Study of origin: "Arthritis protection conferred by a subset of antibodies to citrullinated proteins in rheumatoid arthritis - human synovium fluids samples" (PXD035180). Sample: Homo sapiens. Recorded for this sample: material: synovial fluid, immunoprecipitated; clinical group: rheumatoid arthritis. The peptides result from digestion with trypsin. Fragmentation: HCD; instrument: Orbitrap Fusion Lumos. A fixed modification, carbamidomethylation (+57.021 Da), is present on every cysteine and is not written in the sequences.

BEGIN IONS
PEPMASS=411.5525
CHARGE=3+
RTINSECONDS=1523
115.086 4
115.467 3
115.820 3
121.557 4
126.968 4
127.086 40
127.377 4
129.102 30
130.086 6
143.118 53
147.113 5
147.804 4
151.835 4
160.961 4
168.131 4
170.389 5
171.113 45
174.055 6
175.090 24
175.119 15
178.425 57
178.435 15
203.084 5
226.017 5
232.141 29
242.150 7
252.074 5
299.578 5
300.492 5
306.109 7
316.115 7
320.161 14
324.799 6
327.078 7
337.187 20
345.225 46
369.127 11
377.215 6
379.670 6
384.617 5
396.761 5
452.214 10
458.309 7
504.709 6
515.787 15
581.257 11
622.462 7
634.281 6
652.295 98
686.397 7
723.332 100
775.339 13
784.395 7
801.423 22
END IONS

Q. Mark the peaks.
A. {"y1 +R": 175.119, "y2 +G": 232.141, "y3 +L": 345.225, "y4 +L": 458.309, "y6 +NN": 686.397, "y7 +D": 801.423, "y9 2+ +TK": 515.787, "b2 +AM": 203.084, "b7": 775.339, "y7-NH3": 784.395, "a2": 175.090}

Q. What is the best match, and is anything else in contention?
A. AMTKDNNLLGR (99%)

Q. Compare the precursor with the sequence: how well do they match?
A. Expected m/z 411.5520; deviation +1.1 ppm.

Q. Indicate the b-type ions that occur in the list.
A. b2 and b7.

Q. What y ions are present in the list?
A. y1, y2, y3, y4, y6, y7 and y9.

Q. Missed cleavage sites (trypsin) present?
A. 1, namely after K4.